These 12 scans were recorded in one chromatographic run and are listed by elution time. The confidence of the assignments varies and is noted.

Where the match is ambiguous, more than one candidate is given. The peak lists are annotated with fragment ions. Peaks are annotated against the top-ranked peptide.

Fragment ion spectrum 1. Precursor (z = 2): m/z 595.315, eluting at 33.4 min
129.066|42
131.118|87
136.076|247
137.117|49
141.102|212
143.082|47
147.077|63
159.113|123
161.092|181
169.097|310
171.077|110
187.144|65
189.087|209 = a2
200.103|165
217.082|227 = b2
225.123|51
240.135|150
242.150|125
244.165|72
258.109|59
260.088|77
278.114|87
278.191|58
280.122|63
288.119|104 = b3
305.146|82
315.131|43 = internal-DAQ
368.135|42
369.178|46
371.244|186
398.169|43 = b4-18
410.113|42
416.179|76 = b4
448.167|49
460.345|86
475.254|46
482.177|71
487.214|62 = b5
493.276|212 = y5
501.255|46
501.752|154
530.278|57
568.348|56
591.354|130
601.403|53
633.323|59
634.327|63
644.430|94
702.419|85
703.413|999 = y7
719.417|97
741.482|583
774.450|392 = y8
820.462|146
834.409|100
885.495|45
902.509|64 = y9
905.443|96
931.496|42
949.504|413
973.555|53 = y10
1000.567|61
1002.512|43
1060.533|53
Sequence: TDAQAPLPGGPR(+10.01) (confidence 80%)

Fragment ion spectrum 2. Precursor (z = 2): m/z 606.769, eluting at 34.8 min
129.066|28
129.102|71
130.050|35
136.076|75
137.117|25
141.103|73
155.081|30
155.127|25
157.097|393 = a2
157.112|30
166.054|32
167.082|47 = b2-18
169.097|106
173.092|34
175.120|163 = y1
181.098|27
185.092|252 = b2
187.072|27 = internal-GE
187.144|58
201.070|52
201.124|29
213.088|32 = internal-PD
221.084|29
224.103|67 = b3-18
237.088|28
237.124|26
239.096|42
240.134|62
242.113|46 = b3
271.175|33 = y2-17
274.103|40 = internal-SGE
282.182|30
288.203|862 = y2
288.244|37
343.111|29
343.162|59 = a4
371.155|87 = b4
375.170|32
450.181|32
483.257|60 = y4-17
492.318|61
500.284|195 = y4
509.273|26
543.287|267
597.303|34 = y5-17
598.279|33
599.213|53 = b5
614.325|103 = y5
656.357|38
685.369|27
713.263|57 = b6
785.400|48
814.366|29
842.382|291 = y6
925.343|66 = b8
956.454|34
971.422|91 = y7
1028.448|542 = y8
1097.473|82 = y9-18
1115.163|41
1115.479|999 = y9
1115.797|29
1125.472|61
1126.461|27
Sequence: PSGEC[+125.0477]NPDLR (confidence 90%)

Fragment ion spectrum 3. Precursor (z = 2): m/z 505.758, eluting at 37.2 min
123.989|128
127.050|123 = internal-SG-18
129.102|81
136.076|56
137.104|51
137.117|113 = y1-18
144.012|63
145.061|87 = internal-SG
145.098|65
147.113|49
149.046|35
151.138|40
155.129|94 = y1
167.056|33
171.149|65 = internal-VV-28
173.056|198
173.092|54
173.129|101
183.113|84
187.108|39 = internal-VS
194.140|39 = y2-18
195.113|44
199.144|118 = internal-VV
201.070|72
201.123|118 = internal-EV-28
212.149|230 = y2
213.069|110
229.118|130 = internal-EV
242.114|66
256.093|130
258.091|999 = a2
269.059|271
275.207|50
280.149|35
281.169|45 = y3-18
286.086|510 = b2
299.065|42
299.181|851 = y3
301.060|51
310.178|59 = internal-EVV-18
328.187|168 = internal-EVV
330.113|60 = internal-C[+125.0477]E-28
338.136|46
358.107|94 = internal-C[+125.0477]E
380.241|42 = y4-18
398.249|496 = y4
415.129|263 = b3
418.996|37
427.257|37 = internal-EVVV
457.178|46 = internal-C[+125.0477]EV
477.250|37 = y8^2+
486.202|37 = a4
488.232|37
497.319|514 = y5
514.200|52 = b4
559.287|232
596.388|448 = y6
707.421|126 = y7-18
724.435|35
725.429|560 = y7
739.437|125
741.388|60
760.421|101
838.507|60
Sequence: GC[+125.0477]EVVVSGK[+8.0142] (confidence 90%)
Protein's organism: Homo sapiens

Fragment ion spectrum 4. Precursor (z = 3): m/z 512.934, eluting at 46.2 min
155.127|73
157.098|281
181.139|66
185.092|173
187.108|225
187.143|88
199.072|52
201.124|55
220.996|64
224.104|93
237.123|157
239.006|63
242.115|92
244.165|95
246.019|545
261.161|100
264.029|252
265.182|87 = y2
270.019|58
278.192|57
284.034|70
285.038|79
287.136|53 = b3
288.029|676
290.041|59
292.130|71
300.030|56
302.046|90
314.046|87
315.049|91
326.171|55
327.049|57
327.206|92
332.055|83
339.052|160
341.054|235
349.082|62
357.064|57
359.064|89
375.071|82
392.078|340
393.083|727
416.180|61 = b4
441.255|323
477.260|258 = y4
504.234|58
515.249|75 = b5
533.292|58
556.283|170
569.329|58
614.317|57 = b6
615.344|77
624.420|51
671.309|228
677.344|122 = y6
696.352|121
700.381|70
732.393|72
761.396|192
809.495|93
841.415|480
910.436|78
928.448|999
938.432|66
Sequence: TGQEVVFVAEPDNK(+4.03) (confidence 90%)
PTMs: a SILAC label on K14
Calculated mass: 1535.7769 Da
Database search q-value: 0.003
Protein's organism: Homo sapiens
Stretches of unproven order: T1-Q3, F7-V8, A9-E10, P11-D12, N13-K14

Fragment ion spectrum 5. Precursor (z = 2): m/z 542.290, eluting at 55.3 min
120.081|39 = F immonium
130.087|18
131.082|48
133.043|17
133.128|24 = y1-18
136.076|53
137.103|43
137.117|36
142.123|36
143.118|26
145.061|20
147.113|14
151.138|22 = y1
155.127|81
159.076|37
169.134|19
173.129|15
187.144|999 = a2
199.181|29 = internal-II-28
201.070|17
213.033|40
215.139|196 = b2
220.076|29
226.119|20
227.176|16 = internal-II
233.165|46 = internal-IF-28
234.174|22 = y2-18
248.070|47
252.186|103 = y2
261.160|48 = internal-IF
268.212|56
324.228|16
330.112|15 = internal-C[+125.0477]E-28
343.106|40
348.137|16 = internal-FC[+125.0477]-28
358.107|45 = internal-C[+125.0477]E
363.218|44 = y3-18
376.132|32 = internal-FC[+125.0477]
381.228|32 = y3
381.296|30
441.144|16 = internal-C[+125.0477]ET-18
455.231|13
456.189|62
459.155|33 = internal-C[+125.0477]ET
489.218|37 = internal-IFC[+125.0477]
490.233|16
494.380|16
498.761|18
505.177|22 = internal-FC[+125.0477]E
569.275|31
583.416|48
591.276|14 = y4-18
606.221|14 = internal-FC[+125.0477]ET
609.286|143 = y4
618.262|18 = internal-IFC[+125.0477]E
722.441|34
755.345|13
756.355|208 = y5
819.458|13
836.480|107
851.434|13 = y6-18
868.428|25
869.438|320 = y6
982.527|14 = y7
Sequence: TIIFC[+125.0477]ETK[+4.0251] (confidence 90%)
Protein's organism: Homo sapiens

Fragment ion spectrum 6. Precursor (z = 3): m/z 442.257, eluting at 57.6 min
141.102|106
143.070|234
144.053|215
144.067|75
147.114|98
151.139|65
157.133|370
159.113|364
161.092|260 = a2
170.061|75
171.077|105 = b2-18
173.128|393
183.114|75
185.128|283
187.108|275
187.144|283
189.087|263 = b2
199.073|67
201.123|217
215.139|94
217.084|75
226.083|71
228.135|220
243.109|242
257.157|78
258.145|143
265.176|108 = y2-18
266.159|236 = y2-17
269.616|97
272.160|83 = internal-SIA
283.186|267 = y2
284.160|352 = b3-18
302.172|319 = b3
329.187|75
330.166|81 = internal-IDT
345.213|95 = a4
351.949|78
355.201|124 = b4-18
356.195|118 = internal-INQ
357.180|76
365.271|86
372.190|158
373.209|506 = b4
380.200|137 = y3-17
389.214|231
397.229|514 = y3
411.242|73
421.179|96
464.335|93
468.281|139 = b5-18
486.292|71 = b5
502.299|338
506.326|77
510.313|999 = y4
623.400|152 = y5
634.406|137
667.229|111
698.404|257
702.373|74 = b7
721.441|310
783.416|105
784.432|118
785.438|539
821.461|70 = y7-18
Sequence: TSIAIDTIINQK(+8.01) (confidence 99%)
PTMs: a heavy SILAC label on K12
Calculated mass: 1323.7489 Da
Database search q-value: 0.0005
Protein's organism: Homo sapiens
Stretches of unproven order: T1-S2, D6-T7, Q11-K12

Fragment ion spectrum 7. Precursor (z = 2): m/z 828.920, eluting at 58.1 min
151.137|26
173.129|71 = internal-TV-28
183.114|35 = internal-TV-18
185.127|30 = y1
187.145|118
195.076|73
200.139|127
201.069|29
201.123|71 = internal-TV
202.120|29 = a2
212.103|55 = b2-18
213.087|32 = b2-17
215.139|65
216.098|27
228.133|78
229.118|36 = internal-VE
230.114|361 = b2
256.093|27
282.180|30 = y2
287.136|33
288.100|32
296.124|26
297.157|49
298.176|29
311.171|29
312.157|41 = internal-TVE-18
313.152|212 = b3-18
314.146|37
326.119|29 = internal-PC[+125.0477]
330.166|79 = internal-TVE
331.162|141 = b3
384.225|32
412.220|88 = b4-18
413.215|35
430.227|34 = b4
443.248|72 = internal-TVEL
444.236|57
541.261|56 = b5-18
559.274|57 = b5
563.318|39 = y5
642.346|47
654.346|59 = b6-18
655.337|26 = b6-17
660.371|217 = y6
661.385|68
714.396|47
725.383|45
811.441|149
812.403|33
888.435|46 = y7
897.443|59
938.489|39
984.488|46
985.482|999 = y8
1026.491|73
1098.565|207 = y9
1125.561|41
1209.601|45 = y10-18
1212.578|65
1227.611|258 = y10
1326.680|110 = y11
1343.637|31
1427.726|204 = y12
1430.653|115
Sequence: TQTVELPC[+125.0477]PPPSPR[+10.0083] (confidence 90%)
Protein's organism: Homo sapiens

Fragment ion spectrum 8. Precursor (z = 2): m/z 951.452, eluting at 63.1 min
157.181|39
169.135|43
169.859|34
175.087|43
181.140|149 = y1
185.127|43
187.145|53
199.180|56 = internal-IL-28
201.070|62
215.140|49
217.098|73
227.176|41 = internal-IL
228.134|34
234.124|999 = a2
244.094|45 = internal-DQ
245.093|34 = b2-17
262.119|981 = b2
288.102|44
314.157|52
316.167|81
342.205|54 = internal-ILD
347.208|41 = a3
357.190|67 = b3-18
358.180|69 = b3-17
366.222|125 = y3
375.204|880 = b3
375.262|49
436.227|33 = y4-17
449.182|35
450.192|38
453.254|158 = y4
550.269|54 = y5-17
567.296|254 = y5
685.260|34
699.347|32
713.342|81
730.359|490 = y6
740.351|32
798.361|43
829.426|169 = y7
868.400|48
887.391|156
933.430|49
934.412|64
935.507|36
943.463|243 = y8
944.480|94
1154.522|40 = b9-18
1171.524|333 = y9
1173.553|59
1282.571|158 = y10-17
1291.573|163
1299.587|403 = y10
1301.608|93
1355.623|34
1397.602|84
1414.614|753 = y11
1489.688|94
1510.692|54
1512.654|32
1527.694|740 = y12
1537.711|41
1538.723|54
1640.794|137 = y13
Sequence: NFILDQC[+125.0477]NVYNSGQR[+6.0201] (confidence 90%)
Protein's organism: Homo sapiens

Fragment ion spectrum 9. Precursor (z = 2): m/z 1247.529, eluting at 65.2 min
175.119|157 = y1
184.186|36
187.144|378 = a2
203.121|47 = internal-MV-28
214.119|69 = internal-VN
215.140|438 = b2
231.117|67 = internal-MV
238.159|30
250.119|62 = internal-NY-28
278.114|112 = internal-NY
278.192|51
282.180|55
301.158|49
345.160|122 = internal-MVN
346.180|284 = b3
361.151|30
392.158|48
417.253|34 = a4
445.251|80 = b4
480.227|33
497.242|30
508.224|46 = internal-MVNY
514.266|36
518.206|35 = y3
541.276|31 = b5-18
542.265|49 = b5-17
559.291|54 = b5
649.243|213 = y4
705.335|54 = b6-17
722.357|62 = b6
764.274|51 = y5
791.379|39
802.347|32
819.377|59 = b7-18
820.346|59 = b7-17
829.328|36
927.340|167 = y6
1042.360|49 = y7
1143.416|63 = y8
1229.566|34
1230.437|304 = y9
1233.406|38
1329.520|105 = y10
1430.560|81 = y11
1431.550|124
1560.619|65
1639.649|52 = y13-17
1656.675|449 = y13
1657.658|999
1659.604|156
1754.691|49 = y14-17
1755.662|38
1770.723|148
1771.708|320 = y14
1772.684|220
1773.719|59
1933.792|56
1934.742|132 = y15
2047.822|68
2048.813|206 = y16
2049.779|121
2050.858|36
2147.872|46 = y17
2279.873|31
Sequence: TIMVNYN[+0.9840]PETVSTDYDMC[+125.0477]DR at M+1 (confidence 70%); alternatively TIMVNYNPETVSTDYDMC[+125.0477]DR at M+2 (confidence 20%)
The 1 Da shift has two readings: isotope or deamidation.
Protein's organism: Homo sapiens

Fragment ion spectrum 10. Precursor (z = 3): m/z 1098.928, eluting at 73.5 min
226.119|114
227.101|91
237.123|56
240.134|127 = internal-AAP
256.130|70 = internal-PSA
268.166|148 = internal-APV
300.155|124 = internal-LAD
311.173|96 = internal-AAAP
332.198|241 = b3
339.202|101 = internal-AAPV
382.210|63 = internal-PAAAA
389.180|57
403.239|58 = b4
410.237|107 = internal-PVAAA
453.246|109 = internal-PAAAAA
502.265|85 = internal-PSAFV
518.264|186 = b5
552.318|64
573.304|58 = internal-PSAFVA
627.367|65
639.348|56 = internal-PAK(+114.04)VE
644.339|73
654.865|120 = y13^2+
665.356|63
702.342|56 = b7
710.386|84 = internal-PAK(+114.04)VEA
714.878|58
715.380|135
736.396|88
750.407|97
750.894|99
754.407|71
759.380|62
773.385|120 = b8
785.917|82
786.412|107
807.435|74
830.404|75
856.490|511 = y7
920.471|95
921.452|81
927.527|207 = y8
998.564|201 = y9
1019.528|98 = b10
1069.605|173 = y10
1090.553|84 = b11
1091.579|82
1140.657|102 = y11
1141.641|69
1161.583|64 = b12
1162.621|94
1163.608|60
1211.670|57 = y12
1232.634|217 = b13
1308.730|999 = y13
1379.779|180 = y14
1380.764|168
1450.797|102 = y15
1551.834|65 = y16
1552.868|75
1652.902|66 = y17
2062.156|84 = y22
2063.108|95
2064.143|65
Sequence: AFLADPSAFVAAAPVAAATTAAPAAAAAPAK(+114.04)VEAK at M+1 (confidence 95%); alternatively AFLADPSAFVAAAPVAAATTAAPAAAAAPAKVEAK(+114.04) at M+1 (confidence 5%)
Positional isomers that this scan does not fully resolve.
PTMs: a diglycine remnant of ubiquitin on K31
Calculated mass: 3292.7456 Da
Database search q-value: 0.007
Protein's organism: Homo sapiens
Stretches of unproven order: A1-L3, P6-S7, F9-V10, P14-A18, P29-K35

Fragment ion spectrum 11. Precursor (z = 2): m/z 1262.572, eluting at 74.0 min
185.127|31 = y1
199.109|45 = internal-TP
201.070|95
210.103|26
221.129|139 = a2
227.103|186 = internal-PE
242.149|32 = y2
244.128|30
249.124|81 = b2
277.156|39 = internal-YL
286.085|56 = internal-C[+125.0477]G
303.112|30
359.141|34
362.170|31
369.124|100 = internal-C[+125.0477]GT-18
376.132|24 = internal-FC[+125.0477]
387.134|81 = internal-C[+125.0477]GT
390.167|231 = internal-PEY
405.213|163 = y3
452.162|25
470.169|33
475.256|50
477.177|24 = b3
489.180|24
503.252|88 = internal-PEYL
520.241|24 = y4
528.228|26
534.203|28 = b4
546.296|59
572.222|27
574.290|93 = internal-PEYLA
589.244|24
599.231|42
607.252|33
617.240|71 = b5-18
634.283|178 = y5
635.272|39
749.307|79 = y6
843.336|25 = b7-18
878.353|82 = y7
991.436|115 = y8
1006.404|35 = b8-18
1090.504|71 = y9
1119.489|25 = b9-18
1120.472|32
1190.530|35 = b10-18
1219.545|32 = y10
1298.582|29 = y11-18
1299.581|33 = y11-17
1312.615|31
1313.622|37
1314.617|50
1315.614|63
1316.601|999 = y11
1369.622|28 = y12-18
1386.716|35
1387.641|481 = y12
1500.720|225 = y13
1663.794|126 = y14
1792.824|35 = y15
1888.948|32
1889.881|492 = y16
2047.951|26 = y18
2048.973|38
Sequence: TFC[+125.0477]GTPEYLAPEVLEDNDYGR[+10.0083] (confidence 90%)

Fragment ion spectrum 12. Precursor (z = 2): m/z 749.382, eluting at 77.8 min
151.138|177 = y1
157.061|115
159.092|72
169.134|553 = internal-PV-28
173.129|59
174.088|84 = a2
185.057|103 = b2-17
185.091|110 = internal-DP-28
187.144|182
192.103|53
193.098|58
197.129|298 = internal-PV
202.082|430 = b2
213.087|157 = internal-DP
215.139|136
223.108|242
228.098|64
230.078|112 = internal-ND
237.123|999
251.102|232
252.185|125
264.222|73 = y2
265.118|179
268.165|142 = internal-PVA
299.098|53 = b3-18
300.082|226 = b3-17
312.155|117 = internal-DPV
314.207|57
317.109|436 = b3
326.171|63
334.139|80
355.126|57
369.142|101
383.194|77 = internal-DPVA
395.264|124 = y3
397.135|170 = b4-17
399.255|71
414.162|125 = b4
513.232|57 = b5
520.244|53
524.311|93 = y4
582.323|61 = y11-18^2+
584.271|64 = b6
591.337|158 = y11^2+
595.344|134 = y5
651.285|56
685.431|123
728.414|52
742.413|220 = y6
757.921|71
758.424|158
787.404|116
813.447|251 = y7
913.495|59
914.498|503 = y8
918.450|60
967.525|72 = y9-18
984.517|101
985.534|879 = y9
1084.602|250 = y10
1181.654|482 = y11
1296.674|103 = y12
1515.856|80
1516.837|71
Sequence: SNDPVATAFAEMLK(+4.03) (confidence 99%)
PTMs: a SILAC label on K14
Calculated mass: 1496.7483 Da
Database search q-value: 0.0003
Protein's organism: Homo sapiens
Stretches of unproven order: S1-N2

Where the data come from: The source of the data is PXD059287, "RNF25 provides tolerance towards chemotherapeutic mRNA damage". The sample material stems from Homo sapiens. SILAC HAP1 lysates (RIPA, 500 mM NaCl, sonication) pooled 1:1:1, acetone precipitated, trypsin digested; diGly antibody or TiO2 enrichment, SCX fractionation, StageTips; nanoLC C18 55 cm, DDA top15 HCD on Orbitrap. The sample: strain: HAP1; material: cells; dose: 5 µM; time: 4 hours; extract: diGly (ubiquitin remnant) peptide enrichment. Enzymatic digestion was performed using trypsin. Mass spectrometer Q Exactive Plus, fragmentation HCD.